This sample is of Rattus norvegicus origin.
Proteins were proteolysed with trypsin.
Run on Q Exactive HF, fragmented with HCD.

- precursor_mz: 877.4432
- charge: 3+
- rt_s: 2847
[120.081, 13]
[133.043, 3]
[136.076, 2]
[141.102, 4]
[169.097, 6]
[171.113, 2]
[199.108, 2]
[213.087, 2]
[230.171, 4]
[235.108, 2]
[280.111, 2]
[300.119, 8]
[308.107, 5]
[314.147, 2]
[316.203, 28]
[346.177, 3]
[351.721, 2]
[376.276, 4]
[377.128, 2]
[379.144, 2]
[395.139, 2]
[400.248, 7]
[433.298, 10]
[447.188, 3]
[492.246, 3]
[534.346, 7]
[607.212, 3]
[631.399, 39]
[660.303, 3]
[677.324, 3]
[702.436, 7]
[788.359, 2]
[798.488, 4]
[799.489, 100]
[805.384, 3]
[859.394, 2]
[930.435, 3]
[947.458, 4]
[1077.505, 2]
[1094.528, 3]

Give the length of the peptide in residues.
Its length is 22 residues.

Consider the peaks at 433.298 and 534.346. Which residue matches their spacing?
Here the gap is 101.048, a match for threonine (T) with its residue mass of 101.048.

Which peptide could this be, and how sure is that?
{"YSIQNAQAAFC[Carbamidomethyl]FSETIPAPTGK[TMT6plex]": 0.99}

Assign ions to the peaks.
799.489 (y6) | 631.399 (y4) | 316.203 (y4 2+) | 120.081 (immonium F) | 433.298 (y2) | 534.346 (y3) | 702.436 (y5) | 400.248 (y6 2+) | 169.097 (PA internal) | 308.107 (FC[Carbamidomethyl] internal) | 376.276 (y1) | 141.102 (PA-CO internal) | 947.458 (b9) | 230.171 (cleaved tag) | 133.043 (immonium C(cam)) | 677.324 (b6) | 660.303 (b6-NH3) | 805.384 (b7) | 1094.528 (b10) | 492.246 (b4) | 930.435 (b9-NH3) | 346.177 (b3-H2O) | 859.394 (b8-NH3) | 280.111 (FC[Carbamidomethyl]-CO internal) | 199.108 (PT internal) | 1077.505 (b10-NH3) | 395.139 (C[Carbamidomethyl]FS internal) | 788.359 (b7-NH3) | 377.128 (C[Carbamidomethyl]FS-H2O internal) | 136.076 (immonium Y) | 351.721 (y5 2+) | 171.113 (PT-CO internal) | 235.108 (FS internal) | 314.147 (QNA internal) | 379.144 (AFC[Carbamidomethyl] internal)

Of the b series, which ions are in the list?
b4, b6, b7, b9 and b10.

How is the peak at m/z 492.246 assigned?
It is b4 at m/z 492.246: the first 4 residues (YSIQ), charge 1+.